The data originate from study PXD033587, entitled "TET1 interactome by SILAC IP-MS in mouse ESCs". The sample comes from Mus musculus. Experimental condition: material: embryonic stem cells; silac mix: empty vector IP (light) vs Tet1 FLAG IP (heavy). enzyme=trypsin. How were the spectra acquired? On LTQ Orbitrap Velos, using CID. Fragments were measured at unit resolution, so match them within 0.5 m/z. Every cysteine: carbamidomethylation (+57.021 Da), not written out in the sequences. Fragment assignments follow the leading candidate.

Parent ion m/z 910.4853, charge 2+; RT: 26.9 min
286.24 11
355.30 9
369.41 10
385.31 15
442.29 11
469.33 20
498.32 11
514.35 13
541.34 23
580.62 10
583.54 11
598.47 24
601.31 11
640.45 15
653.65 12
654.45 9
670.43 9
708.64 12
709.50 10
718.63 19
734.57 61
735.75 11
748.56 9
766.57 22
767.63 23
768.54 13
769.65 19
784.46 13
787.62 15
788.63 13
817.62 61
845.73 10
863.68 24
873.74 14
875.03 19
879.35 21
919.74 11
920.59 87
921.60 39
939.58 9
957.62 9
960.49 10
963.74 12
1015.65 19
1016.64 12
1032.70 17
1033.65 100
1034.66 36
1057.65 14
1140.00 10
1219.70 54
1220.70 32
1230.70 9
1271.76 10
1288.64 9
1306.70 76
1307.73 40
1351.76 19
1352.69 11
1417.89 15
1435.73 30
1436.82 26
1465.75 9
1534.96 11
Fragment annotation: 286.24 [b3], 355.30 [y3], 385.31 [b4], 469.33 [y4], 514.35 [b5], 598.47 [y5], 601.31 [b6], 718.63 [y12++], 734.57 [y6], 735.75 [y6 iso1], 817.62 [y14++], 863.68 [y7], 875.03 [y15++], 920.59 [y8], 921.60 [y8 iso1], 939.58 [b9-H2O], 957.62 [b9], 1015.65 [y9-H2O], 1033.65 [y9], 1034.66 [y9 iso1], 1219.70 [y10], 1220.70 [y10 iso1], 1306.70 [y11], 1307.73 [y11 iso1], 1351.76 [b12], 1352.69 [b12 iso1], 1435.73 [y12], 1436.82 [y12 iso1], 1465.75 [b13], 1534.96 [y13]
Top candidate: ADVVESWIGEK[+8.0142]ENSLK[+8.0142], probability 99%
Mods: a heavy SILAC label on K11 and a heavy SILAC label on K16
Elemental formula: C67[13C]12H126N16[15N]4O28
Calculated monoisotopic mass: 1818.9334 Da
Precursor mass error: +12.4 ppm
Matched intensity: 67%
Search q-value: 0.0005
Protein: Spectrin alpha chain, non-erythrocytic 1 (Sptan1, P16546)
Residues: 1985-2000